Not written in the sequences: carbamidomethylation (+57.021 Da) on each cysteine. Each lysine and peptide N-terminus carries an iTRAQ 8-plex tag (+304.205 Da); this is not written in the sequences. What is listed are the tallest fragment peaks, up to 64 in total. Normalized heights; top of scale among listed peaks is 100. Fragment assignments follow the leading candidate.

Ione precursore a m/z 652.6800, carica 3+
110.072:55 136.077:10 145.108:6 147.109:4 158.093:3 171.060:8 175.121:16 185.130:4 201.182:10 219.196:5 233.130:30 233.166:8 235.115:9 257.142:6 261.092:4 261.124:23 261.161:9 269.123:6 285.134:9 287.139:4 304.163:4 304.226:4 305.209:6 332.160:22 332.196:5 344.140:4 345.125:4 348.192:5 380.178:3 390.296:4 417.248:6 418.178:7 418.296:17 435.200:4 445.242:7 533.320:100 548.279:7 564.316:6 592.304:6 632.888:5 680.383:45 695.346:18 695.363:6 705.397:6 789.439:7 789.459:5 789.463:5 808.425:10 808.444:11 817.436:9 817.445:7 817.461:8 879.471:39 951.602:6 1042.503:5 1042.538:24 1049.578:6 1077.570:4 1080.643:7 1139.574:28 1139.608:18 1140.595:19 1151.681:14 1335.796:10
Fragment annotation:
imm(H)	110.072
imm(Y)	136.077
y1-NH3	158.093
y1	175.121
internal PY-CO	233.130
internal IF-CO	233.166
internal ME	261.092
internal PY	261.124
internal IF	261.161
internal FH	285.134
y2-NH3	287.139
y2	304.163
internal PYA	332.160
internal AIF	332.196
internal YAI	348.192
a1	390.296
y3-NH3	418.178
b1	418.296
y3	435.200
internal PYAI	445.242
b2	533.320
y4	548.279
b3	680.383
y5	695.346
internal PYAIFL	705.397
a4	789.459
y6	808.444
b4	817.445
y7	879.471
y8	1042.538
b6	1077.570
y9	1139.608
Top candidate: LDFHPYAIFLMER - confident
Calculated monoisotopic mass: 1955.0282 Da
Share of listed intensity explained: 69%
Bond coverage: 12 of 12
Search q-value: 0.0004
From protein: Prostacyclin synthase (Ptgis, O35074)
Organism: Mus musculus
Observed mass: 1955.018 Da
Order taken from the database: none

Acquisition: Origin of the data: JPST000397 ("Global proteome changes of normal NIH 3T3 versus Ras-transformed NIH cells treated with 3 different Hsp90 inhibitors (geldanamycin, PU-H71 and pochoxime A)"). Organism: Mus musculus. Sample details: material: cultured fibroblast cells; time: 24 h treatment; medium: DMEM with 10% fetal bovine serum; mixed in run: normal NIH-3T3 and Ras-transformed NIH-3T3 cells treated with vehicle (DMSO), geldanamycin, PU-H71 or pochoxime A. Protease used: trypsin. Instrument = TripleTOF 5600.